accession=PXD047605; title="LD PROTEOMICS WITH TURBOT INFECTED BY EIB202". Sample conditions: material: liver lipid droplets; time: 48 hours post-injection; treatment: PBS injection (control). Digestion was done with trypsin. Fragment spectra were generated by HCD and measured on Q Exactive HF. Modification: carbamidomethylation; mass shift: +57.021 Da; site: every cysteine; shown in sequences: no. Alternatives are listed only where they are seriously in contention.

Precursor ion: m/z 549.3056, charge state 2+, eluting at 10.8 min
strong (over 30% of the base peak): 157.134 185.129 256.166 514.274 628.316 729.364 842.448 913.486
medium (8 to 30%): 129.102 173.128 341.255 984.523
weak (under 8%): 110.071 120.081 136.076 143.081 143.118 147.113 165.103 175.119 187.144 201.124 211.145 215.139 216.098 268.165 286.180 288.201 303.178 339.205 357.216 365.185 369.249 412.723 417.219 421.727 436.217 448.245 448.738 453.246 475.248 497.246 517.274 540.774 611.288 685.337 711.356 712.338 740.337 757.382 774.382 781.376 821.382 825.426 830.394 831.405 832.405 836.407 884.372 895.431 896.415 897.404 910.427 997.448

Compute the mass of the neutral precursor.
A neutral mass of 1096.597 Da follows from (m/z − 1.00728) × 2.

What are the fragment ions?
143.081 [AA internal], 157.134 [a2], 175.119 [y1], 185.129 [b2], 187.144 [IT-CO internal], 215.139 [IT internal], 216.098 [TN internal], 256.166 [b3], 303.178 [y2], 341.255 [a4], 357.216 [AAIT internal], 365.185 [y6 2+], 369.249 [b4], 412.723 [y7-H2O 2+], 417.219 [y3], 421.727 [y7 2+], 448.245 [y8-H2O 2+], 497.246 [y4-NH3], 514.274 [y4], 611.288 [y5-NH3], 628.316 [y5], 711.356 [y6-H2O], 712.338 [y6-NH3], 729.364 [y6], 825.426 [y7-NH3], 842.448 [y7], 913.486 [y8], 984.523 [y9]

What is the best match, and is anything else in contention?
IAAITNPNQR
Confidence in the match: firm
Runners-up: none close

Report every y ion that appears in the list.
y1, y2, y3, y4, y5, y6, y7, y8 and y9.

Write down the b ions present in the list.
b2, b3 and b4.